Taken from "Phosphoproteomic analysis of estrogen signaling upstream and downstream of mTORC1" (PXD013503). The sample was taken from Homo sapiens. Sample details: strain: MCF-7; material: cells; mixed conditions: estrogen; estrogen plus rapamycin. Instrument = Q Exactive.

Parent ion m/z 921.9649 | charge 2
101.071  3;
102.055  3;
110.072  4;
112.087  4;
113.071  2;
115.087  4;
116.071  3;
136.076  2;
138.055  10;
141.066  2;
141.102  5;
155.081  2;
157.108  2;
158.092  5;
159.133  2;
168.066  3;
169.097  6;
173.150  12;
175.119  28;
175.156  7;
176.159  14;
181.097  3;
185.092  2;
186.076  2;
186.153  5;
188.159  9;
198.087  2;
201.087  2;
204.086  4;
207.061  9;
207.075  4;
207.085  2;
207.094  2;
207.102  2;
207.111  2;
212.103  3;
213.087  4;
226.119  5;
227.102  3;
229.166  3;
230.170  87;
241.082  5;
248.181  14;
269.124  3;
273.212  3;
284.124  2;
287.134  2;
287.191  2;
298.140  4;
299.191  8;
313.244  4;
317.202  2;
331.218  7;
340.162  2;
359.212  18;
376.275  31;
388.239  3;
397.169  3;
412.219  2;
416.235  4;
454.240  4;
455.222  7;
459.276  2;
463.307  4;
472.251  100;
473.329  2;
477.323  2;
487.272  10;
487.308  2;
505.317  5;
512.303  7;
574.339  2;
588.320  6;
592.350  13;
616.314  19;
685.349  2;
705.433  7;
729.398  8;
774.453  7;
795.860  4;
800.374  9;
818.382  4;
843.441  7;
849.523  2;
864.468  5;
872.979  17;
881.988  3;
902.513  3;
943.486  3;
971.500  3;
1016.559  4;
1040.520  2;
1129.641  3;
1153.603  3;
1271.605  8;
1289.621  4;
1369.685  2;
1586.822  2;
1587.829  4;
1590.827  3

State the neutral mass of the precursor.
A neutral mass of 1841.915 Da follows from (m/z − 1.00728) × 2.

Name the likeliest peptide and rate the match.
[TMT6plex]-EQELNQS[Phospho]ISEK[TMT6plex]
Reliability: near certain
Competing matches: none in contention

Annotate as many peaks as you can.
immonium Q at 101.071; immonium E at 102.055; intact tag at 230.170; a1 at 331.218; b1 at 359.212; y1 at 376.275; a2 at 459.276; b2 at 487.272; y2-H2O at 487.308; y2 at 505.317; y3-H2O at 574.339; a3 at 588.320; y3 at 592.350; b3 at 616.314; y4 at 705.433; b4 at 729.398; y5-H3PO4 at 774.453; b5 at 843.441; precursor-H3PO4 2+ at 872.979; y6-H3PO4 at 902.513; b6 at 971.500; y7-H3PO4 at 1016.559; b7-H3PO4 at 1040.520; y8-H3PO4 at 1129.641; b8-H3PO4 at 1153.603; b10-H3PO4 at 1369.685

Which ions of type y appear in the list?
y1, y2, y3 and y4.